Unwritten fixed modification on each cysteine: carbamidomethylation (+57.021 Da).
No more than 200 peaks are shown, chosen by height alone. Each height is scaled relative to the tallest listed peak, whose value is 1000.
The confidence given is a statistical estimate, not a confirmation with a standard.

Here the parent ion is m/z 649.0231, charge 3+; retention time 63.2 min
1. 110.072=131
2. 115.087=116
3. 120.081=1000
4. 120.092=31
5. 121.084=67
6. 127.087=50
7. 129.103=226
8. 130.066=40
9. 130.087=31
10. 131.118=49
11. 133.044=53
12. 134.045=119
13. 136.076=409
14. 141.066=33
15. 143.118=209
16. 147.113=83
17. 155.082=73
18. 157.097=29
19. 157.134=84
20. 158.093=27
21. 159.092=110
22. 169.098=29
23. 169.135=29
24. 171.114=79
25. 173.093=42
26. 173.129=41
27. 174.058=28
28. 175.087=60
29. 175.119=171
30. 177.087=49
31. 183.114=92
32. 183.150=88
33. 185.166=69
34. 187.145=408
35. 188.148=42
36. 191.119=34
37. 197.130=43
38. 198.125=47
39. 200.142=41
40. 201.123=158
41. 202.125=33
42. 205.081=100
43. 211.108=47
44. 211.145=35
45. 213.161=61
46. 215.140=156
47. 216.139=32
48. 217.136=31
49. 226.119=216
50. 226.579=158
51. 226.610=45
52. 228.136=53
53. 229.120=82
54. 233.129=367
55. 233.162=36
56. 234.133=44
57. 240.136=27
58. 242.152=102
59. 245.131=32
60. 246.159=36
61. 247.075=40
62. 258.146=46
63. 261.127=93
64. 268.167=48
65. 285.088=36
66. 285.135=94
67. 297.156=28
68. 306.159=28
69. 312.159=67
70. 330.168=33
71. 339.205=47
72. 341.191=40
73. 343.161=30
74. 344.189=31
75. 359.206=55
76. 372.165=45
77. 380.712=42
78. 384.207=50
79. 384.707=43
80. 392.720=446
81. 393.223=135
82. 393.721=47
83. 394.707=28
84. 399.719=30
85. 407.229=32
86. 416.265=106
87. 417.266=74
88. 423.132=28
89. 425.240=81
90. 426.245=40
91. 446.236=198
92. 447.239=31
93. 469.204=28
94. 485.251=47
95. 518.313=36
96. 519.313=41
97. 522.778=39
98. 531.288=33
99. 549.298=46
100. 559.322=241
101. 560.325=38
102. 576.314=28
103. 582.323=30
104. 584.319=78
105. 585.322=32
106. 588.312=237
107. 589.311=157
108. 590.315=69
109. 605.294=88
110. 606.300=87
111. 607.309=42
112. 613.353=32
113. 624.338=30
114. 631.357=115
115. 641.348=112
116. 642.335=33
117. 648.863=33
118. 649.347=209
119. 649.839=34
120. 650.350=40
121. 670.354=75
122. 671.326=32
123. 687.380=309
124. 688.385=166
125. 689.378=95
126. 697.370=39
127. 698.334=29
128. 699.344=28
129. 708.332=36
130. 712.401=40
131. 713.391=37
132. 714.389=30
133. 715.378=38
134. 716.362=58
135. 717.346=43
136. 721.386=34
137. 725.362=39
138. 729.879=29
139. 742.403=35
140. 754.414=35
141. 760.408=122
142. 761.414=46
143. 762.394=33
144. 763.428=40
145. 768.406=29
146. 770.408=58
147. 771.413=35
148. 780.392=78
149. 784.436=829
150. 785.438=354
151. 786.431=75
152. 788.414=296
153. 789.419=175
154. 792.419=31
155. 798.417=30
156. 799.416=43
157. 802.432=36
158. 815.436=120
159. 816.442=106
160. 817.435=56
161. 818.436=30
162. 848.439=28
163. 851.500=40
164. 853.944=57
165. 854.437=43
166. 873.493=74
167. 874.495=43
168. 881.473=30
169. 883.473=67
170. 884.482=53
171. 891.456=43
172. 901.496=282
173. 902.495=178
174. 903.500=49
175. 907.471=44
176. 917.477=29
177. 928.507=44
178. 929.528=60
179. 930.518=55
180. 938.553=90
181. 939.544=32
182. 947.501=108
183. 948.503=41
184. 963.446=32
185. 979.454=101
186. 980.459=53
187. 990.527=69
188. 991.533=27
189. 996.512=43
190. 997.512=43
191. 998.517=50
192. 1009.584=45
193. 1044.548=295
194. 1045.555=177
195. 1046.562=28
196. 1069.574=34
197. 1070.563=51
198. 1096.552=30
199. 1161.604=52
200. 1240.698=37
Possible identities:
  FHSLVGFLPYPQLSPSR (99%)
Chemical formula: C93H137N23O23
Error: +11.1 ppm
Intensity explained: 50%
Cleavages seen: 14 of 16
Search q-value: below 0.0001
Observed mass: 1944.047 Da
Labelled peaks: 175.119 [y_1], 359.206 [y_3], 446.236 [y_4], 559.322 [y_5], 687.380 [y_6], 344.189 [y_6(2+)], 784.436 [y_7], 392.720 [y_7(2+)], 947.501 [y_8], 1044.548 [y_9], 522.778 [y_9(2+)], 285.135 [b_2], 372.165 [b_3], 485.251 [b_4], 584.319 [b_5], 641.348 [b_6], 788.414 [b_7], 394.707 [b_7(2+)], 901.496 [b_8], 1161.604 [b_10], 158.093 [y_1-NH3], 341.191 [y_3-H2O], 670.354 [y_6-NH3], 384.207 [y_7-NH3(2+)], 770.408 [b_7-H2O], 883.473 [b_8-H2O], 129.103 [VG-CO internal], 157.097 [VG internal], 173.129 [SL-CO internal], 183.114 [SL-H2O internal], 183.150 [LP-CO internal], 185.166 [LV-CO internal], 198.125 [PQ-CO internal], 201.123 [SL internal], 211.145 [LP internal], 213.161 [LV internal], 226.119 [PQ internal], 242.152 [QL internal], 339.205 [PQL internal], 110.072 [imm(H)], 120.081 [imm(F)], 136.076 [imm(Y)], 121.084 [imm(F) iso1], 202.125 [SL internal iso1], 384.707 [y_7-NH3(2+) iso1], 393.223 [y_7(2+) iso1], 393.721 [y_7(2+) iso2], 447.239 [y_4 iso1], 560.325 [y_5 iso1], 585.322 [b_5 iso1], 688.385 [y_6 iso1], 771.413 [b_7-H2O iso1], 785.438 [y_7 iso1], 789.419 [b_7 iso1], 884.482 [b_8-H2O iso1], 902.495 [b_8 iso1], 903.500 [b_8 iso2], 948.503 [y_8 iso1], 1045.555 [y_9 iso1], 1046.562 [y_9 iso2]
Another precursor seems to contribute: EVTIVNTGTVLQVGDGIAR, 3+, precursor 648.03. Ions: 229.120 [b_2], 246.159 [y_2], 330.168 [b_3], 416.265 [y_4], 531.288 [y_5], 588.312 [y_6], 815.436 [y_8]

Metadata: Biological source: Arabidopsis thaliana. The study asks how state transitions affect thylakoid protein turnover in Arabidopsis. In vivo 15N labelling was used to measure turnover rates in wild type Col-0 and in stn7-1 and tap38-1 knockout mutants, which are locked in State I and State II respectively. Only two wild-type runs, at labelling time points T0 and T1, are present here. Recorded for this sample: strain: Col-0; genotype: wild type; treatment: 15N metabolic labelling. The digest was prepared with trypsin. Tandem mass spectra were obtained on Orbitrap Exploris 240 by means of HCD fragmentation.